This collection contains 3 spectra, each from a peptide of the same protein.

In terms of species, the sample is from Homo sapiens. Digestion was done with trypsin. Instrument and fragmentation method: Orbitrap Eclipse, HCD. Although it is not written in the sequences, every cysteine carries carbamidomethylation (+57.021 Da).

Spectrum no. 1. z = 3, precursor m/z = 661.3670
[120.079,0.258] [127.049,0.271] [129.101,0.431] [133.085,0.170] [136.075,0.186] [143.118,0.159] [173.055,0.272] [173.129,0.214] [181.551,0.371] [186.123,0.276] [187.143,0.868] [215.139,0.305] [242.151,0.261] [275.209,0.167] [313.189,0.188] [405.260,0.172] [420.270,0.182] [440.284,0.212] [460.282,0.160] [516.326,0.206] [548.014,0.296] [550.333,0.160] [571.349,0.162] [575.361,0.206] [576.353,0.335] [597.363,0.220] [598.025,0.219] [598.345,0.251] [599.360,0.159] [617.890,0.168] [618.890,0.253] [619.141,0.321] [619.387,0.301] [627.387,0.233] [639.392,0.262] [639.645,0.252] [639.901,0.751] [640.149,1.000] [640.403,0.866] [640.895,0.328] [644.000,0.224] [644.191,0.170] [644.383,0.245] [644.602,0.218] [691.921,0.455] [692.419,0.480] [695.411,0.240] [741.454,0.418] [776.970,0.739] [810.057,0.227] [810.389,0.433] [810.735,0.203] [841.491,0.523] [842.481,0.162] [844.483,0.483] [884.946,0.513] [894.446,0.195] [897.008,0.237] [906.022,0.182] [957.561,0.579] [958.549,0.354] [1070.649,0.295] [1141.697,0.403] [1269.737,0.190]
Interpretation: GDQEAVLQAILNNLEVKK (almost certain, 99%)
Fragment assignments: y1-H2O = 129.10, b2 = 173.06, y2 = 275.21, y10^2+ = 571.35, y12^2+ = 691.92, y12^2+ 13C = 692.42, y13^2+ = 741.45, y14^2+ = 776.97, y15^2+ = 841.49, y7 = 844.48, y16-NH3^2+ = 897.01, y8 = 957.56, y9 = 1070.65, y10 = 1141.70, y11 = 1269.74

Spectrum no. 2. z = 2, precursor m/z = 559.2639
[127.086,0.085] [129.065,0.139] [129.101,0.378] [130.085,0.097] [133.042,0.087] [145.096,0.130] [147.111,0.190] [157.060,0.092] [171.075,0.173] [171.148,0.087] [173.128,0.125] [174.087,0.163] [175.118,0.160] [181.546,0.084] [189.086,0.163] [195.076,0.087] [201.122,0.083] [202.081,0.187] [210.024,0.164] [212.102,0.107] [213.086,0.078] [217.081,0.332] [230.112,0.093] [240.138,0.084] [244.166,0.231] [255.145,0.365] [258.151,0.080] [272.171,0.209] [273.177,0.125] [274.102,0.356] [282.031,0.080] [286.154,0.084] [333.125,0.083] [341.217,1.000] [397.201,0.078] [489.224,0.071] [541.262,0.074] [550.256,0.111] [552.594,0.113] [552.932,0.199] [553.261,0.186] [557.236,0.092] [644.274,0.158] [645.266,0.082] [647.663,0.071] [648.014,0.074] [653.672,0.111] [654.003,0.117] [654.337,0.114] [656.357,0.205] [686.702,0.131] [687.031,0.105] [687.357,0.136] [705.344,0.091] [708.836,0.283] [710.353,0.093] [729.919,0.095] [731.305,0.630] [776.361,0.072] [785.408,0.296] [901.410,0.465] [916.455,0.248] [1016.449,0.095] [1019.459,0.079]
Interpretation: NSMESEVPPK (almost certain, 99%)
Fragment assignments: y1-H2O = 129.10, y1-NH3 = 130.09, y1 = 147.11, a2 = 174.09, b2 = 202.08, y2 = 244.17, b3 = 333.13, y3 = 341.22, precursor-H2O^2+ = 550.26, y6 = 656.36, y7 = 785.41, y8 = 916.46

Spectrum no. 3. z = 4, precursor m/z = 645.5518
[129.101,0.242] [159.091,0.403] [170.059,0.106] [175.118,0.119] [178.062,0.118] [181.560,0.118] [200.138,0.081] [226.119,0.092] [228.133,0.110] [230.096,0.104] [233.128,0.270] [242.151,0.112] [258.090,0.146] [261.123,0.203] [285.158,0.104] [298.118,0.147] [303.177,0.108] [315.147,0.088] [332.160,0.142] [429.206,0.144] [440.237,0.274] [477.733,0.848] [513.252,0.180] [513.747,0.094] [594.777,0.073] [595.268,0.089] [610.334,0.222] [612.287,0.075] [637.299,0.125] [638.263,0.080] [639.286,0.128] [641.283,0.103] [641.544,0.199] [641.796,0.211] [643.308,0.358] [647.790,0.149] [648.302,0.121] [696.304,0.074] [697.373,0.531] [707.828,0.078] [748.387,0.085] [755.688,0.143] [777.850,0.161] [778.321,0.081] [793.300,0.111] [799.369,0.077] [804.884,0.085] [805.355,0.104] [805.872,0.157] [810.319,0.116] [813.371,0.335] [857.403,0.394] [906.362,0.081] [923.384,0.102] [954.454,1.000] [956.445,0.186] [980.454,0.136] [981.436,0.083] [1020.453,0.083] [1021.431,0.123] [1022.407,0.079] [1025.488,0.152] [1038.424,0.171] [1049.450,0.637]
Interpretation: WQGHEGDIDKGAPYAPCSGIHQR (almost certain, 99%)
Fragment assignments: imm(W) = 159.09, y1 = 175.12, internal GAP = 226.12, internal PC-CO = 230.10, y6^3+ = 233.13, internal PC = 258.09, internal PY = 261.12, b2-NH3 = 298.12, y2 = 303.18, b2 = 315.15, internal APY = 332.16, y7^2+ = 429.21, y3 = 440.24, y8^2+ = 477.73, y9^2+ = 513.25, y10^2+ = 594.78, y5 = 610.33, b11^2+ = 612.29, b5 = 638.26, b12-NH3^2+ = 639.29, precursor-NH3^4+ = 641.28, y11^2+ = 643.31, b12^2+ = 647.79, y6 = 697.37, y21^3+ = 755.69, b14^2+ = 777.85, b7-NH3 = 793.30, b7 = 810.32, b15^2+ = 813.37, y7 = 857.40, b8-NH3 = 906.36, b8 = 923.38, y8 = 954.45, y9 = 1025.49, b9 = 1038.42

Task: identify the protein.
Beta-1,3-galactosyl-O-glycosyl-glycoprotein beta-1,6-N-acetylglucosaminyltransferase 3 (GCNT3, O95395).

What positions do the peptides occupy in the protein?
GDQEAVLQAILNNLEVKK (76-93), NSMESEVPPK (250-259), WQGHEGDIDKGAPYAPCSGIHQR (366-388).

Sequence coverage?
In residues: 51 of 438, or 12%.